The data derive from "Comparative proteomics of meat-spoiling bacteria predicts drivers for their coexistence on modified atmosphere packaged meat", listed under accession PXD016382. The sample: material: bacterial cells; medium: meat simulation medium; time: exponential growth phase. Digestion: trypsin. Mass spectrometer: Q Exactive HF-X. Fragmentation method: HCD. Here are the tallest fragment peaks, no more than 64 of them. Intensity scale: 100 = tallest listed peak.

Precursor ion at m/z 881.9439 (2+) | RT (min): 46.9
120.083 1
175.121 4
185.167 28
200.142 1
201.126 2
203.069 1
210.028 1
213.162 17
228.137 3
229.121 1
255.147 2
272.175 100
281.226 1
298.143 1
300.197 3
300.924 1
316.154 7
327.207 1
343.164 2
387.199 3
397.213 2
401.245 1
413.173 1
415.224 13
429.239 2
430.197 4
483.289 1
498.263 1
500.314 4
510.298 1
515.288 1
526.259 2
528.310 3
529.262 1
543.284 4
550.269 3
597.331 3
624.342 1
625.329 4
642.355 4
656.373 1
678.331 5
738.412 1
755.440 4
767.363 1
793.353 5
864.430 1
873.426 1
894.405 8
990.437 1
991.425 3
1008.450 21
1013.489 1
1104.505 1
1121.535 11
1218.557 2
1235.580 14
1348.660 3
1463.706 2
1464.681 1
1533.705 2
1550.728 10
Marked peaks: 175.121 -> y1 +R, 272.175 -> y2 +P, 387.199 -> y3 +D, 550.269 -> y4 +Y, 678.331 -> y5 +Q, 793.353 -> y6 +D, 894.405 -> y7 +T, 1008.450 -> y8 +N, 1121.535 -> y9 +L, 1235.580 -> y10 +N, 1348.660 -> y11 +L, 1463.706 -> y12 +D, 1550.728 -> y13 +S, 213.162 -> b2 +VI, 300.197 -> b3 +S, 415.224 -> b4 +D, 528.310 -> b5 +L, 642.355 -> b6 +N, 755.440 -> b7 +L, 255.147 -> y2-NH3, 990.437 -> y8-H2O, 991.425 -> y8-NH3, 1104.505 -> y9-NH3, 1218.557 -> y10-NH3, 1533.705 -> y13-NH3, 397.213 -> b4-H2O, 510.298 -> b5-H2O, 624.342 -> b6-H2O, 625.329 -> b6-NH3, 738.412 -> b7-NH3, 185.167 -> a2, 500.314 -> a5, 873.426 -> prec-NH3 2+, 200.142 -> int(LN-CO), 201.126 -> int(IS), 203.069 -> int(SD), 228.137 -> int(LN), 229.121 -> int(DL), 298.143 -> int(ISD-H2O), 316.154 -> int(ISD), 343.164 -> int(DLN), 429.239 -> int(ISDL), 430.197 -> int(SDLN)
Ranking:
- VISDLNLNTDQYDPR [99%]
Formula: C75H119N21O28
Theoretical neutral mass: 1761.8533 Da
Explained intensity: 92%
Observed mass: 1761.873 Da
Order not shown by the fragments: V1-I2